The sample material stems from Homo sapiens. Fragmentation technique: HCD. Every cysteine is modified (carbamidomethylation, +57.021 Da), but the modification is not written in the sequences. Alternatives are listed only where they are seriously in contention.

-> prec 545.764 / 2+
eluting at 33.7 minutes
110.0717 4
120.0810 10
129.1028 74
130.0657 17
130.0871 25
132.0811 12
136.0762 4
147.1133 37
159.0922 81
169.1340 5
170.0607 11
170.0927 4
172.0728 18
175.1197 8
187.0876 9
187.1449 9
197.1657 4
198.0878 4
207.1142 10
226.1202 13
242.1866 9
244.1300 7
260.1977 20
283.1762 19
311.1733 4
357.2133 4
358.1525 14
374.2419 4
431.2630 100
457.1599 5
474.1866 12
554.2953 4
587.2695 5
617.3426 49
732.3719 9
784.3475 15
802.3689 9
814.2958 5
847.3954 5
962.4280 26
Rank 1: KDDDWGNIK
Posterior probability: 0.99
Next best: none
Mods: none | Chemical formula: C47H71N13O17 | Monoisotopic mass: 1089.5091 Da | Intensity explained: 75% | Source protein: Ubiquitin carboxyl-terminal hydrolase 14 (USP14, P54578) | Protein positions: 54-62 | Taxon: Homo sapiens | Precursor neutral mass: 1089.513 Da | Residues whose order the peaks leave open: none
Ion assignments: 129.1028 = y1-H2O, 130.0871 = y1-NH3, 147.1133 = y1, 159.0922 = imm(W), 172.0728 = internal GN, 226.1202 = b2-H2O, 242.1866 = y2-H2O, 244.1300 = b2, 260.1977 = y2, 357.2133 = y3-NH3, 358.1525 = internal WGN, 374.2419 = y3, 431.2630 = y4, 457.1599 = b4-NH3, 474.1866 = b4, 617.3426 = y5, 732.3719 = y6, 814.2958 = b7-NH3, 847.3954 = y7, 962.4280 = y8